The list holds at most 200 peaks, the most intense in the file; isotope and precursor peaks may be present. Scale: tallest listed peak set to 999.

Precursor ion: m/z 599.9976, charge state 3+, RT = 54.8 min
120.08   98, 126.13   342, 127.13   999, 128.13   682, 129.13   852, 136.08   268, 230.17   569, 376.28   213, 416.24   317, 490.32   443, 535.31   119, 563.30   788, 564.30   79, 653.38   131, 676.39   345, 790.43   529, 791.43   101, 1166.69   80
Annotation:
y1+ +K[TMT6plex]	376.28
y2+ +N	490.32
y3+ +Y	653.38
b2+ +[TMT6plex]-DA	416.24
b3+ +F	563.30
b4+ +I	676.39
b5+ +N	790.43
a3+	535.31
imm F	120.08
imm Y	136.08
tag ion	230.17
tag reporter	126.13
tag reporter	127.13
tag reporter	128.13
tag reporter	129.13
b3+ 13C	564.30
b5+ 13C	791.43
Candidates, best first:
1) [TMT6plex]-DAFINIGNAYNK[TMT6plex], probability 99%
Molecular formula: C76[13C]8H130N18[15N]2O23 | Share of listed intensity explained: 99% | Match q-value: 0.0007 | Source protein: Cerebellin 8 (cbln8, A8KB43) | Residues: 120-131 | Taxon: Danio rerio | Order not fixed by the main ion series: D1-A2, I6-A9

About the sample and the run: The sample was prepared from Danio rerio. Recorded for this sample: material: liver; time: 21 days exposure. Proteolytic enzyme: trypsin. Acquisition was done on Q Exactive.